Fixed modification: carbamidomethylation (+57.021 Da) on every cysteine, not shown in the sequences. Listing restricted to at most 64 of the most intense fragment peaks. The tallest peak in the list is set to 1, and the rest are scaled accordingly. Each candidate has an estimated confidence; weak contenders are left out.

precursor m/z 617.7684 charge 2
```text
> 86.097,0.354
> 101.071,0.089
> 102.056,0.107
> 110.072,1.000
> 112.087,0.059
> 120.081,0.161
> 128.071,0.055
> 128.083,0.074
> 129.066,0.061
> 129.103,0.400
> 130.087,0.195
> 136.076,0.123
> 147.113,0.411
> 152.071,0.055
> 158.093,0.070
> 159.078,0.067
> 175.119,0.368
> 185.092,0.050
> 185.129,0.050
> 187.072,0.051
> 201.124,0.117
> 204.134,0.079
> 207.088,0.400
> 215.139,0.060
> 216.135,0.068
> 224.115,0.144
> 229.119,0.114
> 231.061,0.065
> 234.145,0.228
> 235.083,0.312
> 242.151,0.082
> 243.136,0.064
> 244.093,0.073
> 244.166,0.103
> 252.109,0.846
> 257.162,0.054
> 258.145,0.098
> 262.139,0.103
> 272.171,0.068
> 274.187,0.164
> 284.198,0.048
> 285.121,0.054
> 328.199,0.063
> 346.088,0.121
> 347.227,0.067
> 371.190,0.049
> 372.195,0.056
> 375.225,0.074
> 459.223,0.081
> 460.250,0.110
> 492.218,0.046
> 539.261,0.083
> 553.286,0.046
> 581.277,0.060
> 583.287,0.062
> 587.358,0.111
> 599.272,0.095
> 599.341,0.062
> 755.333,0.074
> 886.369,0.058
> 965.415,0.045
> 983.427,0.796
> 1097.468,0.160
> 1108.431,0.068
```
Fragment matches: {"102.056": "Imm-E", "110.072": "Imm-H", "112.087": "Imm-R-NH3", "136.076": "Imm-Y", "158.093": "y1-NH3", "175.119": "y1", "224.115": "a2", "235.083": "b2-NH3", "252.109": "b2", "492.218": "y8 2+", "539.261": "y4", "755.333": "y6", "886.369": "y7", "965.415": "y8-H2O", "983.427": "y8", "1097.468": "y9"}
Peptide call: HNPMSEYNSR
Confidence: firm
PTMs: none; Elemental formula: C50H75N17O18S; Calculated monoisotopic mass: 1233.5197 Da; Error: +2.1 ppm; Matched intensity: 45%; Backbone bonds with an ion: 6 of 9; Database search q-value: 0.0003; Protein's organism: Caenorhabditis elegans; Observed mass: 1233.522 Da; Order taken from the database: S5-E6, Y7-S9

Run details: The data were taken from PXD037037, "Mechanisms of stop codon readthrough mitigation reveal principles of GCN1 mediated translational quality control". Species listed for the study: Caenorhabditis elegans and Homo sapiens. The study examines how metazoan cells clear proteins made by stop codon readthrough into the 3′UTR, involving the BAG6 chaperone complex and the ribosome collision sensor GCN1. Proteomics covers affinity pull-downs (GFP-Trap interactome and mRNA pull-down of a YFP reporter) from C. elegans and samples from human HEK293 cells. Enzymatic digestion was performed using trypsin. How were the spectra acquired? On Q Exactive HF, using HCD.